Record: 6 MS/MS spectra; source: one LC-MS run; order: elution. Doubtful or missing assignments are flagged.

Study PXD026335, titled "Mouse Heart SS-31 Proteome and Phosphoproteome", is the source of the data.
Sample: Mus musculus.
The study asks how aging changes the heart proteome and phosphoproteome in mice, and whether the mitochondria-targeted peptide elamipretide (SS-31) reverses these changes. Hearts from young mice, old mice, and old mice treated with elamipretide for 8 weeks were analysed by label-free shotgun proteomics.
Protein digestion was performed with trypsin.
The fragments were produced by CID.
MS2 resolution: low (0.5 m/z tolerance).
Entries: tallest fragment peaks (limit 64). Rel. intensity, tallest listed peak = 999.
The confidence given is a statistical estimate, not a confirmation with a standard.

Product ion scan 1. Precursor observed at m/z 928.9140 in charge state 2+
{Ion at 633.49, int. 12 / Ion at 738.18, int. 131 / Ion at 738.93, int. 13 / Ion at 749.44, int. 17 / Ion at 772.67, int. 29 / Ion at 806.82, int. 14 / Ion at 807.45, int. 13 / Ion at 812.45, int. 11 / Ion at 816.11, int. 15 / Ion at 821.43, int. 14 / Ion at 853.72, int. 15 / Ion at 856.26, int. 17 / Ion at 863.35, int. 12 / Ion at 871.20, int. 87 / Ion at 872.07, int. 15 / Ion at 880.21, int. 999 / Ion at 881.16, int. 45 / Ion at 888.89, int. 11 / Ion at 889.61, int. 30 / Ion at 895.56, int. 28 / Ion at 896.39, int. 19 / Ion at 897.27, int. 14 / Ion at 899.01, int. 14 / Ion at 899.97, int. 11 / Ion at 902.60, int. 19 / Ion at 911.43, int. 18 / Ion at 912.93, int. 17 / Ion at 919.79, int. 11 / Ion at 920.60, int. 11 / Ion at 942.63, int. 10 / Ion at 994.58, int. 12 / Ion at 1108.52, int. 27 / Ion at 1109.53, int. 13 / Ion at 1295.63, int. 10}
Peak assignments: 1108.52 y11 | 738.18 y14^2 +PLR | 772.67 y15-H3PO4^2 | 880.21 precursor-H3PO4^2 | 1109.53 y11 13C
Sequence: SQS[+79.9663]PLRGGMTEAAQTDK (probable, 95%)

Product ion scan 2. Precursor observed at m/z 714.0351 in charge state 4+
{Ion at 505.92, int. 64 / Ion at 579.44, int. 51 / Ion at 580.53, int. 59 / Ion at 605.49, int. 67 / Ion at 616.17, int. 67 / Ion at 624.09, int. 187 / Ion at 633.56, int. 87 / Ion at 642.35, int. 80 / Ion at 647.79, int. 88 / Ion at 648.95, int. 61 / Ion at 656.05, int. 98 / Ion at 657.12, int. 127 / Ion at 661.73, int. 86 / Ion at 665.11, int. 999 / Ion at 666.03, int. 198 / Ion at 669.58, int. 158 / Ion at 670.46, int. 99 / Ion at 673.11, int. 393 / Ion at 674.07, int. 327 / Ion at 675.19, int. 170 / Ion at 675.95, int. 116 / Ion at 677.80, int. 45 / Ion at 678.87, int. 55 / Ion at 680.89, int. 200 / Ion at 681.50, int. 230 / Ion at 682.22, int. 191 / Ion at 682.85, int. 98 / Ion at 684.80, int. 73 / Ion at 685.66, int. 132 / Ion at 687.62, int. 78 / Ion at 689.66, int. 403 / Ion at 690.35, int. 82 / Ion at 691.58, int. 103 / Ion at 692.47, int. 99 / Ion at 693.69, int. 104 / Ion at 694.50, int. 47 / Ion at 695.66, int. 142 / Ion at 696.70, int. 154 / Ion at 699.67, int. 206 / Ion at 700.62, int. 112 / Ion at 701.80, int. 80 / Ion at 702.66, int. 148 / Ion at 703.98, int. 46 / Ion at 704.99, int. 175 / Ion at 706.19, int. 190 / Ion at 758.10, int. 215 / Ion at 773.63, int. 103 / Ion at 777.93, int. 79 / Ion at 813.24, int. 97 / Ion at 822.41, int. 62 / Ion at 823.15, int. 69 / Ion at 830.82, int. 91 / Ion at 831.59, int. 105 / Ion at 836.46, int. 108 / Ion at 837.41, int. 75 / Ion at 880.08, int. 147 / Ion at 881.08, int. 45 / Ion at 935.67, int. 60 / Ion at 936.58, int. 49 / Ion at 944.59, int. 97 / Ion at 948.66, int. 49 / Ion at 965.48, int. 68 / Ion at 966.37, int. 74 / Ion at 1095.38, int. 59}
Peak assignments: none
Sequence: no reliable match

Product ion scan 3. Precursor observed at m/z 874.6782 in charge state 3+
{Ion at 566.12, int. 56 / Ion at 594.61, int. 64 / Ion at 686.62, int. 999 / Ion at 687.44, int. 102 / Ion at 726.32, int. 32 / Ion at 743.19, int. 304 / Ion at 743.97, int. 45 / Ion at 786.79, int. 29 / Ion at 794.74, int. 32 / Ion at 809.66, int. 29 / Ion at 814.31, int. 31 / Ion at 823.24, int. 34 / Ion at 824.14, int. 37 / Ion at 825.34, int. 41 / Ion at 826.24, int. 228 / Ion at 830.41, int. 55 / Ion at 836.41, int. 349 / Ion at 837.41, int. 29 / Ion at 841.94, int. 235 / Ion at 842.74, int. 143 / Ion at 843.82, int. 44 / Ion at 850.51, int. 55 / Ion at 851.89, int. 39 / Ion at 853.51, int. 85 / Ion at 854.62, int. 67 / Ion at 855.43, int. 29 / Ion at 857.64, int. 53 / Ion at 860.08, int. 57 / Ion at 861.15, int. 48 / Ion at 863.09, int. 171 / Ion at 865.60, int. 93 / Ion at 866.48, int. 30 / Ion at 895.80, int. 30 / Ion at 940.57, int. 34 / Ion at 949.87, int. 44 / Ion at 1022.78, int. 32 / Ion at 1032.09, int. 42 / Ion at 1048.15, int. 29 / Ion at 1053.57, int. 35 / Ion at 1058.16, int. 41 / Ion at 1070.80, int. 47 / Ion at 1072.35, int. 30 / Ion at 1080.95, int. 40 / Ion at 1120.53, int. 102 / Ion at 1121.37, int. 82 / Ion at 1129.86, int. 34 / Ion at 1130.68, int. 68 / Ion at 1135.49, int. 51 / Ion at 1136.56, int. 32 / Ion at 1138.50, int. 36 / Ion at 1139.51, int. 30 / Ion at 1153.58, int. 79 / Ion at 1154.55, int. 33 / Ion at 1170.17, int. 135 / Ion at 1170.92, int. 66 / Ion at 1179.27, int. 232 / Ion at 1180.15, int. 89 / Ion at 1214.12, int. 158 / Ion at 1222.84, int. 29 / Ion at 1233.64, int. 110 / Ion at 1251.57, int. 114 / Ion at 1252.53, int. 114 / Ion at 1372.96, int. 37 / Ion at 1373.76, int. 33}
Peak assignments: 686.62 y13^2 | 743.19 y14^2 +L | 865.60 y17^2 +SGT | 1138.50 b10 | 1251.57 b11 +L | 1179.27 b22^2 | 1048.15 y20-H3PO4^2 | 1153.58 b11-H3PO4 | 1170.17 b22-H2O^2 | 1120.53 b21-H2O^2 or b10-H2O | 841.94 precursor-H3PO4^3 | 1139.51 b10 13C | 1154.55 b11-H3PO4 13C
Sequence: TLSQS[+79.9663]S[+79.9663]ESGTLPSGPPGHTM[+15.9949]EVSC[+57.0215] (outside chance, 25%); else TLSQSS[+79.9663]ES[+79.9663]GTLPSGPPGHTM[+15.9949]EVSC[+57.0215] (outside chance, 20%); else TLSQS[+79.9663]SES[+79.9663]GTLPSGPPGHTM[+15.9949]EVSC[+57.0215] (outside chance, 15%); else T[+79.9663]LS[+79.9663]QSSESGTLPSGPPGHTM[+15.9949]EVSC[+57.0215] (outside chance, 10%)
Same sequence; the site is what is uncertain.

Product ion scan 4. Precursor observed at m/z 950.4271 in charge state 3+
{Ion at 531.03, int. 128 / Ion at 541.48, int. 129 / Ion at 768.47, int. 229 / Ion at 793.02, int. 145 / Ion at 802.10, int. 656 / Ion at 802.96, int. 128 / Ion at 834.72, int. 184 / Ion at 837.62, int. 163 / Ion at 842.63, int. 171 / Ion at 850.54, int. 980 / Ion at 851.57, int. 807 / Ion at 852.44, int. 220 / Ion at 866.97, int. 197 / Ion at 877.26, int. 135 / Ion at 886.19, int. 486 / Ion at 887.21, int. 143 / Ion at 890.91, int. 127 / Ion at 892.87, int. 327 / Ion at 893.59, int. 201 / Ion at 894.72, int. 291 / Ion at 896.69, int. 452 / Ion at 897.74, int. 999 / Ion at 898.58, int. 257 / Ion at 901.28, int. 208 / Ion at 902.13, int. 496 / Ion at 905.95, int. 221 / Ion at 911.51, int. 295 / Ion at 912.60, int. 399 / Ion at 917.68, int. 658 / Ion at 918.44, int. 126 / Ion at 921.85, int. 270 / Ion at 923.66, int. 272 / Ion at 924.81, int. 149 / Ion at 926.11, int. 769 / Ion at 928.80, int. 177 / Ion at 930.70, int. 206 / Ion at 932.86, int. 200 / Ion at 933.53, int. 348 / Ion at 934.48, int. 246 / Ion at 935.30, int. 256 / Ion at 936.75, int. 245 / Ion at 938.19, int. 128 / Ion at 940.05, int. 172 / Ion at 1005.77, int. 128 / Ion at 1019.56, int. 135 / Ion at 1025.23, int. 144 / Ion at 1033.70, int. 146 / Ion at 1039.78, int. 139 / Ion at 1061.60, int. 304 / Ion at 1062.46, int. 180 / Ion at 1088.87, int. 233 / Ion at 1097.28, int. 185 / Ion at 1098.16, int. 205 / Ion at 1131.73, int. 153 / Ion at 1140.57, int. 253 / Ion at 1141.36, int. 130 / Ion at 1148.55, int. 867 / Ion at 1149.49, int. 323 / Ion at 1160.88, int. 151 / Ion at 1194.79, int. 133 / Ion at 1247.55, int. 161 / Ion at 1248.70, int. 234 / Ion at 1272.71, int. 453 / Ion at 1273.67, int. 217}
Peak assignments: 1061.60 y8 | 1148.55 y9 +S | 1247.55 y10 +V | 1272.71 b12 | 802.10 b15^2 +SNE | 1097.28 b20^2 | 1140.57 b21^2 +S | 850.54 y7-H3PO4 | 842.63 b16-H2O^2 | 886.19 b17-H2O^2 | 917.68 precursor-H3PO4^3 | 1062.46 y8 13C | 1149.49 y9 13C | 1273.67 b12 13C
Sequence: ALDYVQDHSSGVSNEVSIYQSS[+79.9663]IDR (uncertain, 45%); else ALDYVQDHSSGVSNEVSIYQS[+79.9663]SIDR (outside chance, 25%)
Same sequence; the site is what is uncertain.

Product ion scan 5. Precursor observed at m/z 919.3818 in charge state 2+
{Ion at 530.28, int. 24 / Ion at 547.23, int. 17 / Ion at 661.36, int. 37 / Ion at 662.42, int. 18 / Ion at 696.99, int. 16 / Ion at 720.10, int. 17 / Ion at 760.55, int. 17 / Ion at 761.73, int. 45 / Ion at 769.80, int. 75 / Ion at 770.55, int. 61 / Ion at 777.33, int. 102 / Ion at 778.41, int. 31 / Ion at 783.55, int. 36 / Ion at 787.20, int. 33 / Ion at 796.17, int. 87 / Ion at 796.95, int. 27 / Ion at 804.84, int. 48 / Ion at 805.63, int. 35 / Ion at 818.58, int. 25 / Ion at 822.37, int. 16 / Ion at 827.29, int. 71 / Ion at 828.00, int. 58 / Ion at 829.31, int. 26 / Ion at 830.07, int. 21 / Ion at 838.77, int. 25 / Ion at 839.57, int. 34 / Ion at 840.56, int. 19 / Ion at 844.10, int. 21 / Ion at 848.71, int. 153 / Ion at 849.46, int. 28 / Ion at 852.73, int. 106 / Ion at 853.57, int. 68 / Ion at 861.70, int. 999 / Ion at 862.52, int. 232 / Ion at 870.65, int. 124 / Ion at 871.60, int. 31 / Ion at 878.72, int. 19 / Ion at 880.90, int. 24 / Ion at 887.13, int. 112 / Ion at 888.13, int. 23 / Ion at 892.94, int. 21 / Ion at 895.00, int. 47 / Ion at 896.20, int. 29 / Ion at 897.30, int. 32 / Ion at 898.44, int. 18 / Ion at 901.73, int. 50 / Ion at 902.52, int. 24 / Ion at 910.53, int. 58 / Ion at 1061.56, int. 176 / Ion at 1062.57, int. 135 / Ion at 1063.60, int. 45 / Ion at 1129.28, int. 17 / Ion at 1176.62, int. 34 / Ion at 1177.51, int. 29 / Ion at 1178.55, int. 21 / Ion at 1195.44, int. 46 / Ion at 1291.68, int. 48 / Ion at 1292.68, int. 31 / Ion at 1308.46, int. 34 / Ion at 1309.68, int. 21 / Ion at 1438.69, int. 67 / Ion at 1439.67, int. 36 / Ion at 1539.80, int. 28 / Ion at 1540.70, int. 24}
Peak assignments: none
Sequence: unknown

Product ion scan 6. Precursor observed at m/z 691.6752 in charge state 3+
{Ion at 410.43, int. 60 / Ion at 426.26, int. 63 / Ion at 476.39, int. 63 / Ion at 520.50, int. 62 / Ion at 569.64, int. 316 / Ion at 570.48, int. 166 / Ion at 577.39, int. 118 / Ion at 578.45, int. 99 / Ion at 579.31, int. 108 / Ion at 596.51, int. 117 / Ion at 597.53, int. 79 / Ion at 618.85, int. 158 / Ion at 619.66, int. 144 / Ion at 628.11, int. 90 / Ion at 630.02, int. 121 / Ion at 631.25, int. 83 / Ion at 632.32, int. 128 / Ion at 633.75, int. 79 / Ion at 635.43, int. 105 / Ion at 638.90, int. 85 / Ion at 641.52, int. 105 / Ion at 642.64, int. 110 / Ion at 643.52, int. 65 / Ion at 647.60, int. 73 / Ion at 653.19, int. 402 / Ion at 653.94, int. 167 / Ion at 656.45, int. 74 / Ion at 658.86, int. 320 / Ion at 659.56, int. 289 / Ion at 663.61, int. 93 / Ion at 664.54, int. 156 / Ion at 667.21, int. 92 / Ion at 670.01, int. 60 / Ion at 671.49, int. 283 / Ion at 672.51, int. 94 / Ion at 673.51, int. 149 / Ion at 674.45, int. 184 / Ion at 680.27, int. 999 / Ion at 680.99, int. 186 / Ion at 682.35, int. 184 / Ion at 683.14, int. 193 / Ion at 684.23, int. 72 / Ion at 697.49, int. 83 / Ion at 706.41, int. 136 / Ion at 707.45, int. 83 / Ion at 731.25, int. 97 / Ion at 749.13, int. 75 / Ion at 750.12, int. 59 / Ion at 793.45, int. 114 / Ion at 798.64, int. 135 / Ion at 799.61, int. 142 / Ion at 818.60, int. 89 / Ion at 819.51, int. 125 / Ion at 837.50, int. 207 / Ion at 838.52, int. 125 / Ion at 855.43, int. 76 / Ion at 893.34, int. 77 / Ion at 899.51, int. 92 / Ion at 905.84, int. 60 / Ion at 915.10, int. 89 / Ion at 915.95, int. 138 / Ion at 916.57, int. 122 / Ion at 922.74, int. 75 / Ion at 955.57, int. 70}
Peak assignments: 476.39 y4 | 577.39 y5 +T | 706.41 y6 +E | 837.50 y7 +M | 579.31 b5 | 618.85 b10^2 | 749.13 b12^2 +ME | 799.61 b13^2 +T | 520.50 b9-H3PO4^2 | 635.43 b11-H3PO4^2 | 569.64 b9^2 or b10-H3PO4^2 | 658.86 precursor-H3PO4^3 | 838.52 y7 13C
Sequence: LVRPLYS[+79.9663]VEVMETETAR (probable, 85%); else LVRPLY[+79.9663]SVEVMETETAR (outside chance, 5%)
Same sequence; the site is what is uncertain.